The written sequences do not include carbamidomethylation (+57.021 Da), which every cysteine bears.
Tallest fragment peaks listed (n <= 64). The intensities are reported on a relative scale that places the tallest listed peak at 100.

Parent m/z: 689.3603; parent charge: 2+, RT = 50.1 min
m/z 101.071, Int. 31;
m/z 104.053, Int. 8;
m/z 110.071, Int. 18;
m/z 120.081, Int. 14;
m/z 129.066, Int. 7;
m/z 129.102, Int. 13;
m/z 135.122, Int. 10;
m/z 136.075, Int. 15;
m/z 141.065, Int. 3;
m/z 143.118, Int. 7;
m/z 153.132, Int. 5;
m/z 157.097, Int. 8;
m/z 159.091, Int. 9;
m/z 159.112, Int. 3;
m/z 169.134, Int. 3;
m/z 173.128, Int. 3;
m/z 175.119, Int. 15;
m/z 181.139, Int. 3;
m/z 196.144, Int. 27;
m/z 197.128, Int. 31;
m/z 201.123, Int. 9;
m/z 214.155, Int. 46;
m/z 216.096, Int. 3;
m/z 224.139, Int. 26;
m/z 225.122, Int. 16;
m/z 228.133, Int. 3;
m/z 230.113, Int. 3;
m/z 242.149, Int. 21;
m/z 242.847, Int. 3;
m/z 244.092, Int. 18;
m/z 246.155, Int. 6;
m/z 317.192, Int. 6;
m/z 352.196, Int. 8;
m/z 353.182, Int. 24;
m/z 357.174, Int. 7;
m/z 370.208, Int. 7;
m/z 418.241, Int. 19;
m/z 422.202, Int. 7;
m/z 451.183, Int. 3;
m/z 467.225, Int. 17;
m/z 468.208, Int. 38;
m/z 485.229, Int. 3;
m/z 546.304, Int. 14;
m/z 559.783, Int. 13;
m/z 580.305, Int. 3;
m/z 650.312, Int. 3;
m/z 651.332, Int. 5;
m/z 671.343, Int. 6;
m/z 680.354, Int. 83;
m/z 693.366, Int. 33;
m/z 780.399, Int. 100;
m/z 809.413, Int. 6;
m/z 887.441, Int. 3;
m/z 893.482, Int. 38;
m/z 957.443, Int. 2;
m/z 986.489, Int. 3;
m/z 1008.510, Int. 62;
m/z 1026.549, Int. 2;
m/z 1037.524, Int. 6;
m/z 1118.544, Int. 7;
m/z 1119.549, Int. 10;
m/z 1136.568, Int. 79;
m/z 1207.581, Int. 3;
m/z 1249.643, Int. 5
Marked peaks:
175.12	y1 +R
246.16	y2 +A
317.19	y3 +A
418.24	y4 +T
693.37	y6 +FQ
780.40	y7 +S
893.48	y8 +L
1008.51	y9 +D
1136.57	y10 +Q
1249.64	y11 +L
242.15	b2 +QL
370.21	b3 +Q
485.23	b4 +D
1119.55	y10-NH3
559.78	y10-H2O²⁺
224.14	b2-H2O
225.12	b2-NH3
352.20	b3-H2O
353.18	b3-NH3
467.23	b4-H2O
468.21	b4-NH3
580.31	b5-H2O
101.07	a1
214.16	a2
680.35	parent-H2O²⁺
173.13	LS-CO internal
201.12	LS internal
216.10	QD-CO internal
230.11	QT internal
244.09	QD internal
357.17	LQD internal
120.08	immonium F
Sequence: QLQDLSFQTAAR, probability 99%
Formula: C59H96N18O20
Monoisotopic mass: 1376.7048 Da
Error: +0.9 ppm
Protein match: UDP-glucose:glycoprotein glucosyltransferase 1 (UGGT1, Q9NYU2)
Protein positions: 322-333
Protein's organism: Homo sapiens
Neutral mass: 1376.706 Da

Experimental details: The specimen is from Homo sapiens. Sample details: strain: HCA2-hTert; material: primary fibroblasts; genotype: ATG7 knockout; treatment: heavy SILAC labeling (13C6 Arg, 13C6 Lys); time: 4 days of labeling; medium: SILAC MEM with 15% dialyzed FBS; setting: confluent quiescent culture. Fragmentation used: HCD.